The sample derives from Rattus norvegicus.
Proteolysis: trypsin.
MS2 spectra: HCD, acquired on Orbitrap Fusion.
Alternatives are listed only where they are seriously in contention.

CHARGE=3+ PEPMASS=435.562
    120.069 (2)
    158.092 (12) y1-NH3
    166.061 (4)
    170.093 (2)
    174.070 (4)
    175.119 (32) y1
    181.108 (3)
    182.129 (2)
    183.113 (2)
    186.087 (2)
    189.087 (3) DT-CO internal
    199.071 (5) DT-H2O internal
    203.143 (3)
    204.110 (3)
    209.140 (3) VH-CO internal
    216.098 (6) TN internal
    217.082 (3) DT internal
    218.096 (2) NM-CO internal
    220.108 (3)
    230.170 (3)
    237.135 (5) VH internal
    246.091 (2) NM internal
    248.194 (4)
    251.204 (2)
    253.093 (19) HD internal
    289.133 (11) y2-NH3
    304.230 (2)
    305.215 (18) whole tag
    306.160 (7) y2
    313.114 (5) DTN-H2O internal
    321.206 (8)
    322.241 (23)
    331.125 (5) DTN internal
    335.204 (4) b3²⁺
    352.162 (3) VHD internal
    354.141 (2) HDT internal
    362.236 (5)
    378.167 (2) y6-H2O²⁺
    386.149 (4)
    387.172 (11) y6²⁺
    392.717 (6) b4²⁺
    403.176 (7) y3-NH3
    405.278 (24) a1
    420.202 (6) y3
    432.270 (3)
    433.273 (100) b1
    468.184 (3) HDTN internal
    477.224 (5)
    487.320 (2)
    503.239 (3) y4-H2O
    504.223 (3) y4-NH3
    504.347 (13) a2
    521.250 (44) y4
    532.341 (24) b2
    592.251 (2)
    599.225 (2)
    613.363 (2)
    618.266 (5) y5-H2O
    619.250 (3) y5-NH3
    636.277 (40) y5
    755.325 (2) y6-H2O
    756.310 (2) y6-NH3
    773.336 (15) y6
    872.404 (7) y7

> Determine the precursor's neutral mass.
1303.664 Da, obtained as 3 × (m/z − 1.00728).

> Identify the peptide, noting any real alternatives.
(+304.21)-QVHDTNMR 99%